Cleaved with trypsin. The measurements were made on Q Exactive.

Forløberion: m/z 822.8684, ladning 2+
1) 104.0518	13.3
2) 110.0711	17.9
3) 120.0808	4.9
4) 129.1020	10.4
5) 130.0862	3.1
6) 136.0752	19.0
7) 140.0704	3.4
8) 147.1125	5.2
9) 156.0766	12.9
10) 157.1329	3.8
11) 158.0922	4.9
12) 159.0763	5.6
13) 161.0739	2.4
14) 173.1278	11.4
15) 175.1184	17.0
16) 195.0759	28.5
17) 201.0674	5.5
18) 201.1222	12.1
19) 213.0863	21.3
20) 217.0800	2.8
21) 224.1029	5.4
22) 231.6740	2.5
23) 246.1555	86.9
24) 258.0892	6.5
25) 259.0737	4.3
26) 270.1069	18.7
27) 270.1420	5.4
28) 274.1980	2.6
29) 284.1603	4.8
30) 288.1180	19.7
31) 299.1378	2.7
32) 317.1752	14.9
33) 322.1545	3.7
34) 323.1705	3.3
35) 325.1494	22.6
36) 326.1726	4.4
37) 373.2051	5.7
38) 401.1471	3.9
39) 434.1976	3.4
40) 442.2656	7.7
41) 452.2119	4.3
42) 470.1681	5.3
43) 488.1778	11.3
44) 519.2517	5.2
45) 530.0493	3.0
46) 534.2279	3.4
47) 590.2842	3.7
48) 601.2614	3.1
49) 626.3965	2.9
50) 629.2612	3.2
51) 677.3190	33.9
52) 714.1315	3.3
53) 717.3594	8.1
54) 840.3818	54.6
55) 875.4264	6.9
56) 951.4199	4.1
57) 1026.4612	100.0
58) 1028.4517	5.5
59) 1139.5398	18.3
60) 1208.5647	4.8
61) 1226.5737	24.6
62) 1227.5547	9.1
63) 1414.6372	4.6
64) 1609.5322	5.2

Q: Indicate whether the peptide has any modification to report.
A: The answer is no.

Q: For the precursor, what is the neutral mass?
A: Subtract 1.00728 from the m/z and multiply the result by 2: 1643.722 Da.

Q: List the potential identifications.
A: {"ETGMSIWYSASADAR": "confident"}

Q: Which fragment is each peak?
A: y9 (1026.4612), y2 (246.1555), y8 (840.3818), y7 (677.3190), y11 (1226.5737), b2-H2O (213.0863), b3 (288.1180), imm(Y) (136.0752), b3-H2O (270.1069), y10 (1139.5398), y1 (175.1184), imm(M) (104.0518), internal-SI (201.1222), internal-SI-CO (173.1278), b5-H2O (488.1778), internal-TG (159.0763), y5 (519.2517), y1-NH3 (158.0922), y11-H2O (1208.5647), y13 (1414.6372), b4-H2O (401.1471), y6 (590.2842), b6-H2O (601.2614)

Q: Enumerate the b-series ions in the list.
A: b3.

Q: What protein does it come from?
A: KaiC-like domain-containing protein (HMPREF9195_00760, A0AA87NS20, Treponema medium), residues 156 to 170.

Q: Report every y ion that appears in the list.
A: y1, y2, y5, y6, y7, y8, y9, y10, y11 and y13.